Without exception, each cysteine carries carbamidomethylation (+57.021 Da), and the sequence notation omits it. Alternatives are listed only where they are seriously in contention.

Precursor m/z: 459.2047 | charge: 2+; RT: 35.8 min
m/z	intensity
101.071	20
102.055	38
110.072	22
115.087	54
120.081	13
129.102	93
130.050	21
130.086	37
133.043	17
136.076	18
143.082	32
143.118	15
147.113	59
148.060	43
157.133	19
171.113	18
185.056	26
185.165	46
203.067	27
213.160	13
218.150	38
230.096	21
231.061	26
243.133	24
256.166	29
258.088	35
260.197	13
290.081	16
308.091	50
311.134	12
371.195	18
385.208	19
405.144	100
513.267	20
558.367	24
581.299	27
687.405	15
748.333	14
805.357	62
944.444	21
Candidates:
1. AALEQPCE	near certain
Molecular formula: C37H60N10O15S; Monoisotopic mass: 916.3960 Da; Error: -1.3 ppm; Intensity explained: 39%; Backbone bonds with an ion: 6 of 7; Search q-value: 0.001
Fragment assignments: immonium Q (101.071), immonium E (102.055), a2 (115.087), y1-H2O (130.050), immonium C(cam) (133.043), b2 (143.082), y1 (148.060), b3 (256.166), y2-H2O (290.081), y2 (308.091), LEQ internal (371.195), b4 (385.208), y3 (405.144), b5 (513.267)

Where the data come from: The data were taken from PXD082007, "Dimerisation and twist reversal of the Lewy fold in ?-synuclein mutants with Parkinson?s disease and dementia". Organism: Homo sapiens. Recorded for this sample: material: brain; extract: sarkosyl-insoluble fraction; method: label-free LC-MS/MS, Q Exactive Plus. The peptides result from digestion with trypsin. How were the ions fragmented? By HCD.